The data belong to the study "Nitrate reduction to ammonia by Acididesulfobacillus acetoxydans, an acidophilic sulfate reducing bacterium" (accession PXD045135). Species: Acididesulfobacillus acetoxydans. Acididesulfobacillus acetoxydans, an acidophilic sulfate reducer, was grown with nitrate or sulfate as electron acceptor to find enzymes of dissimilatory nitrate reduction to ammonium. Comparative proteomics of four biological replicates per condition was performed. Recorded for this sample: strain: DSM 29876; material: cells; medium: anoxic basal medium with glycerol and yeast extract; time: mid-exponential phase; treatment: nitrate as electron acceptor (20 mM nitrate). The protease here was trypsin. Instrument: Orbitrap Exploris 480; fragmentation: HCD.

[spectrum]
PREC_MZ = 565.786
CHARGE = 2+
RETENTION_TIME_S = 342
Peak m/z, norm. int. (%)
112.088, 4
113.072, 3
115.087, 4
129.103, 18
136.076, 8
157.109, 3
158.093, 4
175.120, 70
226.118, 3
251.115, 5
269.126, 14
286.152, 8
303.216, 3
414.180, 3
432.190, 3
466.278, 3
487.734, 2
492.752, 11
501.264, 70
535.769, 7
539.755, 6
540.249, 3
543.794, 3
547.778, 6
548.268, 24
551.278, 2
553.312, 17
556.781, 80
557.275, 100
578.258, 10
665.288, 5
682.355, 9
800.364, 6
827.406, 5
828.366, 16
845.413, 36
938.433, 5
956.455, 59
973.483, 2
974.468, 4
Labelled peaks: 557.275 prec-NH3 2+ | 556.781 prec-H2O 2+ | 501.264 y7 2+ | 175.120 y1 | 956.455 b7 | 845.413 y6 | 553.312 y4 | 269.126 b2-NH3 | 492.752 y7-NH3 2+ | 578.258 b4 | 682.355 y5 | 286.152 b2 | 136.076 imm(Y) | 665.288 b5 | 827.406 y6-H2O | 938.433 b7-H2O | 158.093 y1-NH3 | 112.088 imm(R-NH3) | 432.190 b3-NH3 | 466.278 y3 | 303.216 y2 | 157.109 y1-H2O
Assignment: ERYESYKR, very high
Modified residues: none
Theoretical neutral mass: 1129.5516 Da
Share of listed intensity explained: 82%
Cleavages seen: 7 of 7
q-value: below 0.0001
Observed mass: 1129.557 Da
Residues the ladder does not order: none